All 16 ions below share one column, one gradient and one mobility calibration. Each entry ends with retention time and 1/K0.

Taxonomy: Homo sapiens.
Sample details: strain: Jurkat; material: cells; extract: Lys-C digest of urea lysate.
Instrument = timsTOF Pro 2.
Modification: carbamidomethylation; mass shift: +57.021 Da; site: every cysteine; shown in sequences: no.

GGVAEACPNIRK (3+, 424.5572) RT 18.2 min; 1/K0 = 0.720
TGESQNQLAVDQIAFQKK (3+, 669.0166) RT 29.4 min; 1/K0 = 0.928
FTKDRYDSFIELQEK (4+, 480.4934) RT 29.7 min; 1/K0 = 0.766
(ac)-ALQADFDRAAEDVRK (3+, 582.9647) RT 34.5 min; 1/K0 = 0.833
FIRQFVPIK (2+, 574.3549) RT 30.0 min; 1/K0 = 0.899
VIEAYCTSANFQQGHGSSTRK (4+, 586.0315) RT 21.8 min; 1/K0 = 0.824
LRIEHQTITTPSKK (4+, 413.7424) RT 18.4 min; 1/K0 = 0.711
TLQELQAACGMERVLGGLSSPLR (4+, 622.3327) RT 39.5 min; 1/K0 = 0.858
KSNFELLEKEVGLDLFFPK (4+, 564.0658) RT 46.6 min; 1/K0 = 0.800
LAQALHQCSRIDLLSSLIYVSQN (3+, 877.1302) RT 44.1 min; 1/K0 = 0.971
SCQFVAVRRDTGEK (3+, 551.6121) RT 18.8 min; 1/K0 = 0.787
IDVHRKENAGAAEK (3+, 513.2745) RT 12.1 min; 1/K0 = 0.747
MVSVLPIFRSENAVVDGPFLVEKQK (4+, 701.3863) RT 43.6 min; 1/K0 = 0.992
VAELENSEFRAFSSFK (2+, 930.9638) RT 36.1 min; 1/K0 = 1.131
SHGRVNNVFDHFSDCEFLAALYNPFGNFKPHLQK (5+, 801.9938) RT 43.9 min; 1/K0 = 0.976
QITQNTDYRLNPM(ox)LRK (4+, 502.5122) RT 30.9 min; 1/K0 = 0.758